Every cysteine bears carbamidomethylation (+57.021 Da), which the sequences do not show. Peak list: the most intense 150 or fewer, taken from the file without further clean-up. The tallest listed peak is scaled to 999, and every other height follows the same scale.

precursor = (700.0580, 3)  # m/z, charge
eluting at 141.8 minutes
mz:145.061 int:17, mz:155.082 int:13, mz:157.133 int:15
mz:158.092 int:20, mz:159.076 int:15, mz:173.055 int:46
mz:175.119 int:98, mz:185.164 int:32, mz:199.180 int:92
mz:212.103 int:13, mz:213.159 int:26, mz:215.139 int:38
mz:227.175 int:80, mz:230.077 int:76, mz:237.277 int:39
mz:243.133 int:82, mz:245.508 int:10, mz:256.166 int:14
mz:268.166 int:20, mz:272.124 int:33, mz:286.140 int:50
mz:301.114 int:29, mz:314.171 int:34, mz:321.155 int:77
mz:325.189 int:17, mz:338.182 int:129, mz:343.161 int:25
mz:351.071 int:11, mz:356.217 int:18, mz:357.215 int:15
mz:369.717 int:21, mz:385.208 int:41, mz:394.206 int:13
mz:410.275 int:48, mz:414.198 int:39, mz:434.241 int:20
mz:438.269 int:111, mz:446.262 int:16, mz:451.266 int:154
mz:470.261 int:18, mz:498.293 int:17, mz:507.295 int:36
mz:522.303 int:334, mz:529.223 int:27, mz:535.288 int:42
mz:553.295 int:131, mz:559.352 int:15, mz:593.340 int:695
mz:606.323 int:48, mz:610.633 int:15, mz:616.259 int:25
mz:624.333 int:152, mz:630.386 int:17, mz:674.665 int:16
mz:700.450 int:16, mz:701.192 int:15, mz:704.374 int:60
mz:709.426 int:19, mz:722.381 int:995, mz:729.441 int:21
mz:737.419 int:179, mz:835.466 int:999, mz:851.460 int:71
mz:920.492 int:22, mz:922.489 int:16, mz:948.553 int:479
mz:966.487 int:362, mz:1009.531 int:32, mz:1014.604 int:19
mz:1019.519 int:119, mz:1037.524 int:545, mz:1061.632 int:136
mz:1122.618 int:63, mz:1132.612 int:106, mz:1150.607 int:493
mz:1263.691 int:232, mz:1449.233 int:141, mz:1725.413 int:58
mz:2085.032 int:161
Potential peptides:
* PGIGLDAINDALLLEAAIYR | very strong, 99%
Chemical formula: C95H156N24O29; Precursor error: +2.5 ppm; Matched intensity: 88%; Backbone bonds with an ion: 18 of 19; Neutral mass: 2097.152 Da
Marked peaks: 155.08 -> b(2), 158.09 -> y(1)-NH3, 175.12 -> y(1), 199.18 -> int LL-CO, 215.14 -> int LE-CO, 227.18 -> int LL, 230.08 -> int ND, 243.13 -> int LE, 256.17 -> int AAI, 268.17 -> b(3), 272.12 -> int EAA, 286.14 -> int GLD, 301.11 -> int NDA, 314.17 -> int LEA, 321.16 -> y(2)-NH3, 325.19 -> b(4), 338.18 -> y(2), 343.16 -> int IND, 356.22 -> int LLE, 385.21 -> int LEAA, 410.28 -> a(5), 414.20 -> int DAIN, 434.24 -> y(3)-NH3, 438.27 -> b(5), 451.27 -> y(3), 522.30 -> y(4), 535.29 -> b(6)-H2O, 553.30 -> b(6), 593.34 -> y(5), 606.32 -> b(7)-H2O, 624.33 -> b(7), 704.37 -> y(6)-H2O, 709.43 -> a(8), 722.38 -> y(6), 737.42 -> b(8), 835.47 -> y(7), 851.46 -> b(9), 948.55 -> y(8), 966.49 -> b(10), 1009.53 -> a(11), 1019.52 -> b(11)-H2O, 1037.52 -> b(11), 1061.63 -> y(9), 1122.62 -> a(12), 1150.61 -> b(12), 1263.69 -> b(13)

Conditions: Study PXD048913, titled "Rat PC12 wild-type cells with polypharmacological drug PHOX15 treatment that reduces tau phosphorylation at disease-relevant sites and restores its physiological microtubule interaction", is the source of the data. This one is from Rattus norvegicus. NGF-differentiated PC12 cells were lysed in 8 M urea, reduced, alkylated and digested with trypsin/Lys-C; phosphopeptides were enriched with TiO2. Nano-LC on a PepMap C18 column, 180 min gradient, Q Exactive, label-free quantification. enzyme=trypsin. Acquisition instrument: Q Exactive.